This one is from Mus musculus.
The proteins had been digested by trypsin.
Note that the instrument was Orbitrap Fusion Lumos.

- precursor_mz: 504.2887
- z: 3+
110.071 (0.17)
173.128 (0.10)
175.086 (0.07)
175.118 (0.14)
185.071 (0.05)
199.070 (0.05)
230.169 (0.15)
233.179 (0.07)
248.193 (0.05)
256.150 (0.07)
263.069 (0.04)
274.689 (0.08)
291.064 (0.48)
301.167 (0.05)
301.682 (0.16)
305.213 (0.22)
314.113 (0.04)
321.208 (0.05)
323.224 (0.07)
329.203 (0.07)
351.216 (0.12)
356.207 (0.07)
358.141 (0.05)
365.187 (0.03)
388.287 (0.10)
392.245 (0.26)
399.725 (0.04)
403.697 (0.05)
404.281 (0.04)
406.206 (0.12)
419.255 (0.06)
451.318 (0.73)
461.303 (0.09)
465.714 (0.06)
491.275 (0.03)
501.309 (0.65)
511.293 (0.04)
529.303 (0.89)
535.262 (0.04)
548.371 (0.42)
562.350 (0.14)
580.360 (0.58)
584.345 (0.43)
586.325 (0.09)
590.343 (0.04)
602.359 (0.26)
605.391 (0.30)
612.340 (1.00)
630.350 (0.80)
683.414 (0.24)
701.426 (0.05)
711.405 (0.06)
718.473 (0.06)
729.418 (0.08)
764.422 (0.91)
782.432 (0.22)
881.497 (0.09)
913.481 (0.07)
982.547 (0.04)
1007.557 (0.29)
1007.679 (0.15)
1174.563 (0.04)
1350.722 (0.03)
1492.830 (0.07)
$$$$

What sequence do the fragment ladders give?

The precursor at m/z 504.2887 with charge 3+ has a neutral mass of 1509.844 Da.

y ions in order from the C-terminus, measured from water plus a proton (19.018):
y1 451.318: +432.300 = K(+304.21)
y2 580.360: +129.042 = E
y 782.432: +202.072 = a gap that could be A + M, or C + V, or D + S
y 881.497: +99.065 = V
y 982.547: +101.050 = T
Last y -> MH+ (whole peptide): 528.30 = a gap that could be H + S, after taking off the terminal +304.21

We read the b series from the N-terminus, starting from a proton (1.007):
b1 392.245: +391.238 = S with the terminal +304.21
b2 529.303: +137.058 = H
b3 630.350: +101.047 = T
b4 729.418: +99.068 = V
Gap from the last b ion to MH+ - H2O: 763.42 = an unresolved gap

The steps fix (+304.21)-SHTV<202.072>EK(+304.21), where a mass stands for residues that they leave open.

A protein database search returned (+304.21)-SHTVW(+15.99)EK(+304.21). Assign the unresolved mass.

202.072 Da is W(+15.99), whose residues add up to 202.074.
Whole peptide: calculated 1509.844 Da, measured 1509.844.

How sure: 90%
Annotated peaks:
- 612.340: b3-18
- 764.422: y3-18
- 529.303: b2
- 630.350: b3
- 451.318: y1
- 501.309: a2
- 580.360: y2
- 602.359: a3
- 392.245: b1
- 305.213: tag ion
- 782.432: y3
- 110.071: immonium H
- 562.350: y2-18
- 881.497: y4
- 729.418: b4
- 913.481: b5-18
- 356.207: b4-18^2+
- 256.150: b2-18^2+
- 711.405: b4-18
- 701.426: a4
- 511.293: b2-18
- 982.547: y5